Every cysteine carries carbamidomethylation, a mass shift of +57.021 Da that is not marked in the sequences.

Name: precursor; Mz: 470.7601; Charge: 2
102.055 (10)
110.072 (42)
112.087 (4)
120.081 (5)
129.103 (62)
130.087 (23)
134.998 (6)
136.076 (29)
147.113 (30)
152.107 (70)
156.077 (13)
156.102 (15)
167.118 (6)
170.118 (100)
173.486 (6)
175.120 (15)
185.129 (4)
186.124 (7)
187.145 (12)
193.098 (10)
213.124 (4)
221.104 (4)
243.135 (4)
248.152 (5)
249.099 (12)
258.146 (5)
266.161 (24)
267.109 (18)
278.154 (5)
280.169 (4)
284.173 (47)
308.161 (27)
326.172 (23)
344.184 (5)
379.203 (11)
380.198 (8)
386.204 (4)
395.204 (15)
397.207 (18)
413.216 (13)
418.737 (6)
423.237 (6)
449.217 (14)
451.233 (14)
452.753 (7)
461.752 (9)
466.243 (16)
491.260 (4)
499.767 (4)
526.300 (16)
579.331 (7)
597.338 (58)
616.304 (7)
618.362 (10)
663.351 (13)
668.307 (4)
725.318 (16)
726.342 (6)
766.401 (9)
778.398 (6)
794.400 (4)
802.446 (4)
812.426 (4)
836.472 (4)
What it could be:
- EK[hydroxyisobutyryl]ALEHK - 90%
Chemical formula: C41H69N11O14
Monoisotopic mass: 939.5025 Da
Precursor error: +3.3 ppm
Intensity explained: 43%
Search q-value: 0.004
Source protein: Eukaryotic translation initiation factor 3 subunit A (Eif3a, P23116)
Species: Mus musculus
Ions assigned:
* 147.11 = y1
* 284.17 = y2
* 413.22 = y3
* 526.30 = y4
* 597.34 = y5
* 344.18 = b2
* 794.40 = b6
* 129.10 = y1-H2O
* 130.09 = y1-NH3
* 266.16 = y2-H2O
* 395.20 = y3-H2O
* 579.33 = y5-H2O
* 326.17 = b2-H2O
* 397.21 = b3-H2O
* 102.06 = a1
* 461.75 = precursor-H2O^2+
* 451.23 = int. ALEH
* 110.07 = Imm-H

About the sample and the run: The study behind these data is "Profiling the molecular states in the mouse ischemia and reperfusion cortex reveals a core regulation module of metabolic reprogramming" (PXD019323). The sample under study is from Mus musculus. Digest: trypsin. Measured on Q Exactive Plus (HCD).